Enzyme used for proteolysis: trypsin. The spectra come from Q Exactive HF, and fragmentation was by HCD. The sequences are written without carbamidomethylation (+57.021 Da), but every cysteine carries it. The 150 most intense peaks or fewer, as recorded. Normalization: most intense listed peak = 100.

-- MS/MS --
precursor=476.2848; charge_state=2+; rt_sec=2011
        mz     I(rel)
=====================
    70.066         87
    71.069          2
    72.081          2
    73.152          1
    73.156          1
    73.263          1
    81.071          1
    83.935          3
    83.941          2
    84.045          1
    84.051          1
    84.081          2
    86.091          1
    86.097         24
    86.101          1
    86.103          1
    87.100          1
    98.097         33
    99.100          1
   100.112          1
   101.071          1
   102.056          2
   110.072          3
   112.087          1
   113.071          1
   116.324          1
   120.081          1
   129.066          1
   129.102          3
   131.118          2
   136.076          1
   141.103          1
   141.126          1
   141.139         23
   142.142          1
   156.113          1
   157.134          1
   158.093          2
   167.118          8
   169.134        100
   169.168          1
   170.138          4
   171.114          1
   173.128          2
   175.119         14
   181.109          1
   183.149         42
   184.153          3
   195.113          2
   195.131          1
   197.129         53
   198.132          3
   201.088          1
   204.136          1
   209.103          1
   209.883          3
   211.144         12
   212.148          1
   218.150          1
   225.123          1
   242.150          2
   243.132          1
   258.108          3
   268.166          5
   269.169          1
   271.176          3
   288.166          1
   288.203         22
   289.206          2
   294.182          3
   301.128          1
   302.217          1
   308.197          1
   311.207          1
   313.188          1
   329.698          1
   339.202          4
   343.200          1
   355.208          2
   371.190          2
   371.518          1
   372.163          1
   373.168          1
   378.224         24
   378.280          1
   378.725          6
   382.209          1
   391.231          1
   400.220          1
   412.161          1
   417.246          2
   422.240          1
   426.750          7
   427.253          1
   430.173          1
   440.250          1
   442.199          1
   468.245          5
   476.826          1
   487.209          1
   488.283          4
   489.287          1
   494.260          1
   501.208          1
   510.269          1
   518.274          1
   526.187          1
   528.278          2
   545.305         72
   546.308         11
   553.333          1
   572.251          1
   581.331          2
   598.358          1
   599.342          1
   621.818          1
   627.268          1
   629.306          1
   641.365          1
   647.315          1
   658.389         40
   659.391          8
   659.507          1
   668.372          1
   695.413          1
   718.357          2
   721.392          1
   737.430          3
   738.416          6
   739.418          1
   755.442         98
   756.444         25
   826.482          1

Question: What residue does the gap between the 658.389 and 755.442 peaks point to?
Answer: Spacing 97.053 -> proline (P), residue mass 97.053.

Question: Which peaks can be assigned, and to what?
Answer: [(175.119, "y(1)"), (658.389, "y(6)"), (329.698, "y(6)++"), (755.442, "y(7)"), (378.224, "y(7)++"), (426.750, "y(8)++"), (197.129, "b(2)"), (294.182, "b(3)"), (391.231, "b(4)"), (158.093, "y(1)-NH3"), (641.365, "y(6)-NH3"), (737.430, "y(7)-H2O"), (738.416, "y(7)-NH3"), (169.134, "a(2)"), (167.118, "internal PP-CO"), (195.113, "internal PP"), (581.331, "internal PPTSVV"), (70.066, "immonium P"), (72.081, "immonium V"), (112.087, "immonium R-NH3"), (71.069, "immonium P isotope"), (170.138, "a(2) isotope"), (198.132, "b(2) isotope"), (378.725, "y(7)++ isotope"), (427.253, "y(8)++ isotope"), (659.391, "y(6) isotope"), (739.418, "y(7)-NH3 isotope"), (756.444, "y(7) isotope")]

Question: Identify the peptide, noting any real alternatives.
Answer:
* VPPPTSVVR [high]

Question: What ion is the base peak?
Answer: The ion observed at m/z 169.134 is a(2). It represents the first 2 residues (VP), charge 1+, minus CO.